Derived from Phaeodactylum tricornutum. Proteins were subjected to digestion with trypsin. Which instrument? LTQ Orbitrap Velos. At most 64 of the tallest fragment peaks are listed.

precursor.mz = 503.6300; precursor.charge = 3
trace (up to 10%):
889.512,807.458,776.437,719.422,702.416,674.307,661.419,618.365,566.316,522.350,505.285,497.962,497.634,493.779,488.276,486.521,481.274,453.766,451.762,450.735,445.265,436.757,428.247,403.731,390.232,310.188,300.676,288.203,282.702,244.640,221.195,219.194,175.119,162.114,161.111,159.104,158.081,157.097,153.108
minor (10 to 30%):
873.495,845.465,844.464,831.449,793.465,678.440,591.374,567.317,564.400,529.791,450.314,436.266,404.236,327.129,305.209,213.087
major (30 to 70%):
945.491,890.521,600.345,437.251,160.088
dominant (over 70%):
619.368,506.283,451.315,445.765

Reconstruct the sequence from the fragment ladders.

The precursor is at m/z 503.6300, its charge is 3+, and its neutral mass is 1507.868 Da.

y-ion ladder, read starting at the C-terminus, from H2O plus a proton (19.018):
y1 451.315: +432.297 = K(+304.21)
y2 564.400: +113.085 = L/I
y3 678.440: +114.040 = N
y4 793.465: +115.025 = D
y5 890.521: +97.056 = P
Final y -> MH+: 618.35 = a mass that would fit Q + W, after taking off the terminal +304.21

b ions read from the N-terminal end; the starting point is a proton (1.007):
b2 506.283: +505.276 = a mass that would fit N + S, after taking off the terminal +304.21
b3 619.368: +113.085 = L/I
b5 831.449: +212.081 = a mass that would fit D + P
b6 945.491: +114.042 = N
From the last b ion to the whole peptide (MH+, less water): 545.37 = a mass that would fit K(+304.21) + L/I

Reading, N- to C-terminus: (505.276 Da)LPDNLK[+304.2054] (unresolved stretches are given as masses). Any L could be I.

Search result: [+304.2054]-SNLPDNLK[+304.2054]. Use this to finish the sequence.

505.276 Da is [+304.2054]-SN, whose residues add up to 505.280.
Whole peptide: calculated 1507.882 Da, measured 1507.868.

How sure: 0.99
Peak annotations:
451.315,y1
619.368,b3
445.765,y5++
506.283,b2
890.521,y5
945.491,b6
437.251,y5-NH3++
873.495,y5-NH3
327.129,int(PDN)
564.400,y2
678.440,y3
305.209,cleaved tag
793.465,y4
591.374,a3
831.449,b5
213.087,int(PD)
497.962,precursor-NH3+++
776.437,y4-NH3
436.757,y5-H2O++
661.419,y3-NH3
497.634,precursor-H2O+++
282.702,y2++
488.276,b2-H2O